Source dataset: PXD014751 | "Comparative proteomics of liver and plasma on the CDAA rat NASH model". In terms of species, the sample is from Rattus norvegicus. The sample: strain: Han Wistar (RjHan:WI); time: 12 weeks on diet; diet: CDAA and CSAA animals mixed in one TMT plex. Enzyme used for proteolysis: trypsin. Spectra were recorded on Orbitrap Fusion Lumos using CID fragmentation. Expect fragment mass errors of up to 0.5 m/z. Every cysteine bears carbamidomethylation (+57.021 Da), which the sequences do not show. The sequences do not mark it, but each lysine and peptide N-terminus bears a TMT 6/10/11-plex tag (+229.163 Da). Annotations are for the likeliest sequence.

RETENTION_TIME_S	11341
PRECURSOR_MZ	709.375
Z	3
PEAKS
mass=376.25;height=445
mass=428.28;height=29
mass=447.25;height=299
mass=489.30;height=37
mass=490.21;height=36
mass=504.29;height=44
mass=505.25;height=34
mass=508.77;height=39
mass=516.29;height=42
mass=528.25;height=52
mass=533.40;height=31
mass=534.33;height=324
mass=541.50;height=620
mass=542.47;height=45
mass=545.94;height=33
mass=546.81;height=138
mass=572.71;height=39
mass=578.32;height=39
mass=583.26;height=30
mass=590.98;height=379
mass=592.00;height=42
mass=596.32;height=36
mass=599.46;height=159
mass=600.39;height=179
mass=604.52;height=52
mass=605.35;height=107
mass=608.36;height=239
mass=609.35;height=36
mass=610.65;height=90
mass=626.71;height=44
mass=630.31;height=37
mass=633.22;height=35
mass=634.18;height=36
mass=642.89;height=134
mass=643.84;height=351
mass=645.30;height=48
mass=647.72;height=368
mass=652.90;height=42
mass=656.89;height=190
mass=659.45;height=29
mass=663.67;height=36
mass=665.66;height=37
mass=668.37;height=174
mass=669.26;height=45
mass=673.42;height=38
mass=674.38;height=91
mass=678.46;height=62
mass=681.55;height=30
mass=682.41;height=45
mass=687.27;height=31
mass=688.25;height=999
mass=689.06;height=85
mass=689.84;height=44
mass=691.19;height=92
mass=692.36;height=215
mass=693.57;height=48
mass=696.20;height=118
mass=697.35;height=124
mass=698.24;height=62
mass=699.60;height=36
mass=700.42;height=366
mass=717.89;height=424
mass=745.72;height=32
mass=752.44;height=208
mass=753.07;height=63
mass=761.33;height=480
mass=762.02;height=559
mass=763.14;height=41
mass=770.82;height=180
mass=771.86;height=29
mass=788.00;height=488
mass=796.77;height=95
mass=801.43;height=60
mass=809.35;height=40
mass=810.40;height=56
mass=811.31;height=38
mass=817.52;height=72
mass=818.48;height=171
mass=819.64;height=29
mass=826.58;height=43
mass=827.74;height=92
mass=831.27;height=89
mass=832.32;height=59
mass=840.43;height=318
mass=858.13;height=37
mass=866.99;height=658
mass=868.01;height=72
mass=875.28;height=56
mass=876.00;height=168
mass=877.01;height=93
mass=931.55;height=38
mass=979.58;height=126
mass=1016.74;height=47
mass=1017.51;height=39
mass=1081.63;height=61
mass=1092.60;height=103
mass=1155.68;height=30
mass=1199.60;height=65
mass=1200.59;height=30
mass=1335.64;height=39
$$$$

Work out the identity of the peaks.
376.25 is y1, 447.25 is y2, 534.33 is y3, 605.35 is y4, 692.36 is y5, 647.72 is y10^2, 428.28 is b2, 979.58 is b6, 1092.60 is b7, 546.81 is b7^2, 610.65 is b8^2, 1335.64 is b9, 668.37 is b9^2, 717.89 is b10^2, 761.33 is b11^2, 796.77 is b12^2, 840.43 is b13^2, 876.00 is b14^2, 516.29 is y3-H2O, 674.38 is y5-H2O, 752.44 is b11-H2O^2, 788.00 is b12-H2O^2, 866.99 is b14-H2O^2

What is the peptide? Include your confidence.
VVCEDFLQDVSASAK
Estimated confidence: 0.99

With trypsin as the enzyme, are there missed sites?
No missed cleavages.

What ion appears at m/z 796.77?
m/z: 796.77 | Ion: b12^2 | Description: the first 12 residues (VVCEDFLQDVSA), charge 2+